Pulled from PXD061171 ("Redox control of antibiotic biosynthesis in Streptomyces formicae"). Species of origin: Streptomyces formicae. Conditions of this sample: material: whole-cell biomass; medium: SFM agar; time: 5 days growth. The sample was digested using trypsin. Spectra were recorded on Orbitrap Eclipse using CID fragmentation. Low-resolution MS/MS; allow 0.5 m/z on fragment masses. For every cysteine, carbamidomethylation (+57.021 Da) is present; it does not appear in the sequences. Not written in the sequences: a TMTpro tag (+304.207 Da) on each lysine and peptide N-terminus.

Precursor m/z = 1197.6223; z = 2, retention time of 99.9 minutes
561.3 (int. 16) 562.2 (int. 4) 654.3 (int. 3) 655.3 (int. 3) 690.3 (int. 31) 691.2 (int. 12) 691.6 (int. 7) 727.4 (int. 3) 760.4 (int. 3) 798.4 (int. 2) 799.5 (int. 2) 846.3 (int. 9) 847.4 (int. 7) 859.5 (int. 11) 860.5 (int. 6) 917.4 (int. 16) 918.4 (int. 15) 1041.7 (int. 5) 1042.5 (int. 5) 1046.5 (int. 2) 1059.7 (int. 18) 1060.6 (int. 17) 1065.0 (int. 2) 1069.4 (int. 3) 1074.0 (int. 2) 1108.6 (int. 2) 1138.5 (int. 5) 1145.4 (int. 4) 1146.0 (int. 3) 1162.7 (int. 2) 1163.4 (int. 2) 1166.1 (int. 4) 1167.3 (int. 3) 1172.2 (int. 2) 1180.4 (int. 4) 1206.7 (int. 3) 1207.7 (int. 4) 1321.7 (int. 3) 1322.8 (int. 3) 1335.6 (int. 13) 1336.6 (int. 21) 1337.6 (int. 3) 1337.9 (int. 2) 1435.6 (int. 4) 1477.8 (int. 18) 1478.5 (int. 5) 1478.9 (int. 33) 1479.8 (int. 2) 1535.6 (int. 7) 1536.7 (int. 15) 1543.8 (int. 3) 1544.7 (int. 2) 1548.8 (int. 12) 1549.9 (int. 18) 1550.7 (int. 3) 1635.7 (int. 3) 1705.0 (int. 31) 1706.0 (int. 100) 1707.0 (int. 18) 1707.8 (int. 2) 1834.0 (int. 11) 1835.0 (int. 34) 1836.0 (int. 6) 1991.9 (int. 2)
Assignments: y5 = 561.3; y6 +E = 690.3; y8 +GV = 846.3; y9 +A = 917.4; y13 = 1335.6; y15 +TV = 1535.6; y17 +AV = 1706.0; b5 = 760.4; b6 +V = 859.5; b8 +TV = 1059.7; b9 +F = 1206.7; b10 +D = 1321.7; b12 +GV = 1477.8; b13 +A = 1548.8; b15 +GV = 1705.0; b16 +E = 1834.0; b8-H2O = 1041.7; y5 M+1 = 562.2; y6 M+1 = 691.2; b6 M+1 = 860.5; b10 M+1 = 1322.8; y17 M+1 = 1707.0
First choice: VLDGAVTVFDGVAGVEPQSET
Certainty: 0.99
Elemental formula: C99[13C]7H169N23[15N]2O37
Backbone bonds with an ion: 10 of 20
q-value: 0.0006
Protein: Elongation factor G (fusA, A0ABY3WDV1)
Residues: 103-123
Measured neutral mass: 2393.230 Da
Termini: one end was not made by the enzyme